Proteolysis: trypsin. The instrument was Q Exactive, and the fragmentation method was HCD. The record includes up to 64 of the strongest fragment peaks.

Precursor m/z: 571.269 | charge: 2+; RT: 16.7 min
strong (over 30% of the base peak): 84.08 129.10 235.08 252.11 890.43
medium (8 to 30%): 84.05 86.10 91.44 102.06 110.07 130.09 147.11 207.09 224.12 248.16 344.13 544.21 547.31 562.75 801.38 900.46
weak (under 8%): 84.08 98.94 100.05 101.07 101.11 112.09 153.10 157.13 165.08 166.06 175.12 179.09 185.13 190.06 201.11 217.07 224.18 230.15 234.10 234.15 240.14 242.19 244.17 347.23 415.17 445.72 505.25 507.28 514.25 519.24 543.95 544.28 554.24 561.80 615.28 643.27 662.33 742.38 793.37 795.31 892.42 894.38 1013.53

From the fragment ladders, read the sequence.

For the precursor at m/z 571.269 in charge state 2+, the neutral mass is 1140.523 Da.

y series, reading in from the C-terminus, initial value water plus a proton (19.018):
y1 147.11: +128.09 = K
y2 248.16: +101.05 = T
y3 347.23: +99.07 = V
y5 547.31: +200.08 = a gap that fits A + E (order open)
y6 662.33: +115.02 = D
y7 793.37: +131.04 = M
y8 890.43: +97.06 = P
Last y ion to whole peptide (MH+): 251.10 = a gap that fits H + N (order open)

b ions read from the N-terminal end; the starting point is a proton (1.007):
b2 252.11: +251.10 = a gap that fits H + N (order open)
b? 795.31: +543.20 = a gap, left open
b? 894.38: +99.07 = V
From the end of the b ladder to the whole peptide (MH+, less water): 229.14 = a gap that fits K + T (order open)

These singly charged ions give only part of the sequence: <251.10>PMD<200.08>VTK.

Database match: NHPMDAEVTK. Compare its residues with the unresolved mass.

- NH: calculated 251.102, observed 251.10
- AE: calculated 200.080, observed 200.08
Its calculated mass is 1140.523 Da, and the precursor gives 1140.523.

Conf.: confident
Explained peaks:
- 147.11: y1
- 248.16: y2
- 347.23: y3
- 547.31: y5
- 662.33: y6
- 793.37: y7
- 890.43: y8
- 445.72: y8^2+
- 514.25: y9^2+
- 252.11: b2
- 795.31: b7
- 894.38: b8
- 129.10: y1-18
- 130.09: y1-17
- 230.15: y2-18
- 505.25: y9-18^2+
- 234.10: b2-18
- 235.08: b2-17
- 224.12: a2
- 562.75: precursor-17^2+
- 344.13: int(PMD)
- 415.17: int(PMDA)
- 544.21: int(PMDAE)
- 643.27: int(PMDAEV)
- 84.05: E-18 immonium
- 84.08: K-17 immonium
- 101.11: K immonium
- 102.06: E immonium
- 110.07: H immonium